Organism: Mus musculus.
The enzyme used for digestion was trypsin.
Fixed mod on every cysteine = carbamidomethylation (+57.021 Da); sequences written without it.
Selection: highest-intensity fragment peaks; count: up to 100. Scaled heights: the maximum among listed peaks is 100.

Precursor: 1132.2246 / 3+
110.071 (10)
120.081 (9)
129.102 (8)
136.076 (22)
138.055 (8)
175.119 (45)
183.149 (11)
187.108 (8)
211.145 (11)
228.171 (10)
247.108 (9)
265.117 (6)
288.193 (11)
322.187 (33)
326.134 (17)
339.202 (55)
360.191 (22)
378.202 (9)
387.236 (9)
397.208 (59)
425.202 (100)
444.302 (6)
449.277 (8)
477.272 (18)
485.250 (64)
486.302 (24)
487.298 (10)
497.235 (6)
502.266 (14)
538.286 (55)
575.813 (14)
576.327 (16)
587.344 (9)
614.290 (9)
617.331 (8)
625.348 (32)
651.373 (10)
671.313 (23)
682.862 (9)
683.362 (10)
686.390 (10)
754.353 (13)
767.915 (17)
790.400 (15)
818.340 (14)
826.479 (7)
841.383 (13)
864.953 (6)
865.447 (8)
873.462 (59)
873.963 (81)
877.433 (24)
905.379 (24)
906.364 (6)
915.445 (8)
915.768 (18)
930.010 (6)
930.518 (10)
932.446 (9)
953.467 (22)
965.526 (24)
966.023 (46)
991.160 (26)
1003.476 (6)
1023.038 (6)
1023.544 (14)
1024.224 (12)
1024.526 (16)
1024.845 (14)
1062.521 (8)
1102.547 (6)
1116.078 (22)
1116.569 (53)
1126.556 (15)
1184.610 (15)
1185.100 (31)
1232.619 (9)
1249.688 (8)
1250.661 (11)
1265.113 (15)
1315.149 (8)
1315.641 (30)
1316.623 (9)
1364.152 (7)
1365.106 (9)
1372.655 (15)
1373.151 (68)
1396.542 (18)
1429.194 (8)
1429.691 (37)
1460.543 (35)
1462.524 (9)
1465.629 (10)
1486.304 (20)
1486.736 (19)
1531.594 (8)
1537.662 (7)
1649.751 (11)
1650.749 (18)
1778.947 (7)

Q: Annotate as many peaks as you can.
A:
110.071: imm(H)
120.081: imm(F)
175.119: y1
326.134: b3
387.236: y6²⁺
397.208: a4
425.202: b4
444.302: y3
497.235: PNGLD internal
538.286: b5
575.813: y9²⁺
625.348: y10²⁺
651.373: b6
682.862: y11²⁺
683.362: y11²⁺ iso1
767.915: y13²⁺
864.953: y15-NH3²⁺
873.462: y15²⁺
873.963: y15²⁺ iso1
930.010: y16²⁺
930.518: y16²⁺ iso1
965.526: y17²⁺
966.023: y17²⁺ iso1
1023.038: y18²⁺
1023.544: y18²⁺ iso1
1116.078: y20²⁺
1126.556: p-NH3³⁺
1184.610: y21²⁺
1249.688: y10
1315.149: y23²⁺
1364.152: y24-NH3²⁺
1372.655: y24²⁺
1429.194: y25²⁺
1465.629: b13
1649.751: b15
1650.749: b15 iso1

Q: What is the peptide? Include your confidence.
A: (pyro)-QVDVLIDTCHGEDALPNGLDVTFEVTELRR - 0.99

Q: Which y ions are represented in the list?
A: y1, y3, y6, y9, y10, y11, y13, y15, y16, y17, y18, y20, y21, y23, y24 and y25.

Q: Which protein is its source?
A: Sorting and assembly machinery component 50 homolog (Samm50, Q8BGH2), residues 98 to 127.